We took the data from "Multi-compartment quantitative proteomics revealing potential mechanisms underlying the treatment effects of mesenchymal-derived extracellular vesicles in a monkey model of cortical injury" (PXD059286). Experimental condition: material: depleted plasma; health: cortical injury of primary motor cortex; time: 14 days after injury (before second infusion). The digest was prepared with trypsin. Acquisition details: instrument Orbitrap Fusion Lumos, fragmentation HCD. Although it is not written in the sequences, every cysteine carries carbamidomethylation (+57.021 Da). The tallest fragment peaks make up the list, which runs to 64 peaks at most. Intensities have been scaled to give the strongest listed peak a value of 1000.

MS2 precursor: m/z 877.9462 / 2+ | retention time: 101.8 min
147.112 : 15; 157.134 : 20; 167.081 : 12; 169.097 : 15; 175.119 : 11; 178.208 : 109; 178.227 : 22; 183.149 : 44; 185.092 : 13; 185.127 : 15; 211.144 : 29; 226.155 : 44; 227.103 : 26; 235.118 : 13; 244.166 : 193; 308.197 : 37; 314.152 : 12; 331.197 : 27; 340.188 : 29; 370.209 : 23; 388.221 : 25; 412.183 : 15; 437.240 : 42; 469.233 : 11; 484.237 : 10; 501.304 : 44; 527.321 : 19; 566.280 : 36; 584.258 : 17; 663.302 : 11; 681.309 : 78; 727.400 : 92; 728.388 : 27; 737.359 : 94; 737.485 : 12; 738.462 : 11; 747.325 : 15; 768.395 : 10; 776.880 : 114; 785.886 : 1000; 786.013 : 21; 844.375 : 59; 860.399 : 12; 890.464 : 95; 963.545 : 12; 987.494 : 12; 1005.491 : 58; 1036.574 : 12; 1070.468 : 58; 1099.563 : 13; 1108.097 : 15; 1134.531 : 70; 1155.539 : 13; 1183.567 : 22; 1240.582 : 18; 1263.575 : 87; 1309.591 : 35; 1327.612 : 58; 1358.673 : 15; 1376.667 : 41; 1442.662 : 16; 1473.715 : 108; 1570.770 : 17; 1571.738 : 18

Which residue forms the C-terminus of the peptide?
It is lysine (K).

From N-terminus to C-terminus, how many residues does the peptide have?
The peptide is 16 residues long.

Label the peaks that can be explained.
147.112 is y1 | 244.166 is y2 | 331.197 is y3 | 388.221 is y4 | 501.304 is y5 | 727.400 is y7 | 890.464 is y8 | 1005.491 is y9 | 1134.531 is y10 | 1263.575 is y11 | 1376.667 is y12 | 1473.715 is y13 | 737.359 is y13^2 | 1570.770 is y14 | 785.886 is y14^2 | 185.127 is b2 | 226.155 is y2-H2O | 370.209 is y4-H2O | 776.880 is y14-H2O^2 | 157.134 is a2 | 167.081 is internal SP-H2O | 169.097 is internal AP | 183.149 is internal PL-CO | 185.092 is internal SP | 211.144 is internal PL | 227.103 is internal PE | 308.197 is internal PPL | 340.188 is internal PLE | 437.240 is internal PPLE | 469.233 is internal PLEE | 484.237 is internal PELGS | 566.280 is internal PPLEE | 584.258 is internal PLEED | 681.309 is internal PPLEED | 747.325 is internal PLEEDY

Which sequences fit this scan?
LAPPLEEDYPELGSPK, almost certain, 99%

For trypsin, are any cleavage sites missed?
None.

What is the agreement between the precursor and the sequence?
Theoretical m/z 877.9460; mass error +0.2 ppm.

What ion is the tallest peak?
m/z 785.886 = y14^2; the last 14 residues (PPLEEDYPELGSPK), charge 2+.